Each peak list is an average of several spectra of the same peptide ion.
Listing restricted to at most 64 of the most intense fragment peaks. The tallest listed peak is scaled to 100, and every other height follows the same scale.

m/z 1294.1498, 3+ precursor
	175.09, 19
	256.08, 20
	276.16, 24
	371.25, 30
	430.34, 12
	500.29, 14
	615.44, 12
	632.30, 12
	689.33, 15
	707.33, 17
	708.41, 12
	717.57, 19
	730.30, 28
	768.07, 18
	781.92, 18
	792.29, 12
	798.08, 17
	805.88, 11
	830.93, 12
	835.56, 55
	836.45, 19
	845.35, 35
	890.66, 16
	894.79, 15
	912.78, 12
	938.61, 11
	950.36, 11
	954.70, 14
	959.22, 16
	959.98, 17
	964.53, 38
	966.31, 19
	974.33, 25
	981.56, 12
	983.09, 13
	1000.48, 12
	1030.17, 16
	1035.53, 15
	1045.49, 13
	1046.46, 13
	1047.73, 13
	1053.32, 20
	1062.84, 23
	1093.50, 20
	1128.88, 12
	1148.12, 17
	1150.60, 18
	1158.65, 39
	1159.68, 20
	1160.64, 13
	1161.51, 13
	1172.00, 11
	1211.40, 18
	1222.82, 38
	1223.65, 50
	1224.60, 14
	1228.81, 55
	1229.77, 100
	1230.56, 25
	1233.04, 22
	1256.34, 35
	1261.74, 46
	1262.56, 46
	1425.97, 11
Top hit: RVDEDDDEALS(ph)HS(ph)EPEEGEDEDEEEGASSSAVTR
Match confidence: 99%
Monoisotopic mass: 3879.4277 Da
Bonds covered: 15 of 33
Labelled peaks: 175.09 y1, 256.08 b2, 276.16 y2, 371.25 b3, 500.29 b4, 689.33 y7-H2O, 707.33 y7, 730.30 b6, 805.88 b20(3+), 830.93 b14-H3PO4(2+), 835.56 y9, 836.45 y9 13C, 845.35 b7, 964.53 y10, 974.33 b8, 1045.49 b9, 1093.50 y11, 1150.60 b19(2+), 1158.65 b10 or b20-H3PO4(2+), 1223.65 b21-H3PO4(2+), 1229.77 y23-H3PO4(2+), 1261.74 parent-H3PO4(3+)

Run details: The sample comes from Zea mays. MS/MS fragmentation: HCD. MS2 resolution: low (0.5 m/z tolerance).